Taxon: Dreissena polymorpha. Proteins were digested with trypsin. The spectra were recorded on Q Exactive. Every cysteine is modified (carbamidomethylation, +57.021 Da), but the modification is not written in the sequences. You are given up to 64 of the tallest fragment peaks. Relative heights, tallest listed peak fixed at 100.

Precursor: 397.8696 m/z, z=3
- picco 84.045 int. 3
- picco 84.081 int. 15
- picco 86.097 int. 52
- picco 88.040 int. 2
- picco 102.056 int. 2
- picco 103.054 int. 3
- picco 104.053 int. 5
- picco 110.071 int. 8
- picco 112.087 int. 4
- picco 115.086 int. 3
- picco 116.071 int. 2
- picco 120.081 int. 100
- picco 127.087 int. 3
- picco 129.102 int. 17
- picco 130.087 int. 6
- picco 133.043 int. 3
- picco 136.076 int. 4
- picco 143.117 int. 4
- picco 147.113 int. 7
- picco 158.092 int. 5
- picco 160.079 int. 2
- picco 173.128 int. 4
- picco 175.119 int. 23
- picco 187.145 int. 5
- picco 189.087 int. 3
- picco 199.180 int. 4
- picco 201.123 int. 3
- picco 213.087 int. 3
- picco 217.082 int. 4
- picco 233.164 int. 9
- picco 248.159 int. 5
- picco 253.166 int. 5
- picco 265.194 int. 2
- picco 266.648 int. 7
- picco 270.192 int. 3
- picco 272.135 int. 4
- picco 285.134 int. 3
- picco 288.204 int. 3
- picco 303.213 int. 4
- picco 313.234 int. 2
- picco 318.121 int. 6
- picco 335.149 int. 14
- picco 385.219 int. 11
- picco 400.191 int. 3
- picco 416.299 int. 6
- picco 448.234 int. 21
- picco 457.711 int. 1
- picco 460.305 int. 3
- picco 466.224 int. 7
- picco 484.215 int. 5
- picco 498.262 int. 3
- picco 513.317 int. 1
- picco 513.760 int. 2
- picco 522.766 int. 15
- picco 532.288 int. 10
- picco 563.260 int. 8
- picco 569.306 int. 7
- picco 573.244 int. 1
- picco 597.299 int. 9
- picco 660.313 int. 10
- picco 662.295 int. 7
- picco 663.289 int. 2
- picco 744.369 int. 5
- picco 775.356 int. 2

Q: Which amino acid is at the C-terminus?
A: That is arginine (R).

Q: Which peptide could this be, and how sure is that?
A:
  FLRDPDICR (0.99)

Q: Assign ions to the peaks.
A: 120.081 -> immonium F; 86.097 -> immonium L/I; 175.119 -> y1; 448.234 -> y3; 522.766 -> y8++; 335.149 -> y2; 385.219 -> internal LRD; 660.313 -> y5; 532.288 -> b4; 233.164 -> a2; 563.260 -> y4; 466.224 -> y7++; 266.648 -> b4++; 318.121 -> y2-NH3; 484.215 -> internal RDPD; 744.369 -> b6; 158.092 -> y1-NH3; 112.087 -> immonium R-NH3; 272.135 -> internal RD; 133.043 -> immonium C(cam); 270.192 -> internal LR; 213.087 -> internal DP; 88.040 -> immonium D; 513.760 -> y8-H2O++; 457.711 -> y7-NH3++

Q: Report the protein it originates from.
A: Glutathione synthetase (DPMN_140451, A0A9D4JHE7), residues 334 to 342.

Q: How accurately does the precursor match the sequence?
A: theoretical_mz=397.8695; error=+0.3 ppm.

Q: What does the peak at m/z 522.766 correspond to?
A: The ion y8++ gives the peak at m/z 522.766; it corresponds to the last 8 residues (LRDPDICR), charge 2+.

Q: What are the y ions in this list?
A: y1, y2, y3, y4, y5, y7 and y8.